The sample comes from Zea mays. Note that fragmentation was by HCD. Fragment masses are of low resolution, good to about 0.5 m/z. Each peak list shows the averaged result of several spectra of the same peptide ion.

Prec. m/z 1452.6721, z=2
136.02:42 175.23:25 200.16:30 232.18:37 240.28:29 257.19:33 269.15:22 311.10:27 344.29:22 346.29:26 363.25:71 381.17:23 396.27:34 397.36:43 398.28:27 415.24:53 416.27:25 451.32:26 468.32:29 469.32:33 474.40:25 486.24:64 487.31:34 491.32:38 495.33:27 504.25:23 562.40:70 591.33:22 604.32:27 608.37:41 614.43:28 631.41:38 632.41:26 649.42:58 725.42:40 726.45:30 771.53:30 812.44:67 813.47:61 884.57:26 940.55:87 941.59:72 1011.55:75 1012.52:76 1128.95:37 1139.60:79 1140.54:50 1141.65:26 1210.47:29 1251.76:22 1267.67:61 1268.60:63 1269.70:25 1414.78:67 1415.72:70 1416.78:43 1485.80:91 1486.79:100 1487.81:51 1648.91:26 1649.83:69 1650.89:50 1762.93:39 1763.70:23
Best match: ASQQAYPDPANLYAFQQAGASYAQMGR - confident, 99%
Mods: none
Chemical formula: C127H186N36O41S
Share of listed intensity explained: 58%
Order taken from the database: A1-Q4, P7-L12, G19-A20
What each peak is: {"imm(Y)": 136.02, "y(1)": 175.23, "y(2)": 232.18, "b(3)-H2O": 269.15, "y(3)-NH3": 346.29, "y(3)": 363.25, "b(4)-H2O": 397.36, "b(4)": 415.24, "b(5)-H2O": 468.32, "b(5)-NH3": 469.32, "b(5)": 486.24, "y(4)": 491.32, "y(5)": 562.40, "b(6)-H2O": 631.41, "b(6)": 649.42, "y(6)": 725.42, "y(7)": 812.44, "y(9)": 940.55, "y(10)": 1011.55, "b(10)-NH3": 1012.52, "y(21) 2+": 1128.95, "y(11)": 1139.60, "y(11) isotope": 1140.54, "y(22) 2+": 1210.47, "y(12)": 1267.67, "y(13)": 1414.78, "y(13) isotope": 1415.72, "y(14)": 1485.80, "y(14) isotope": 1486.79, "y(15)": 1648.91}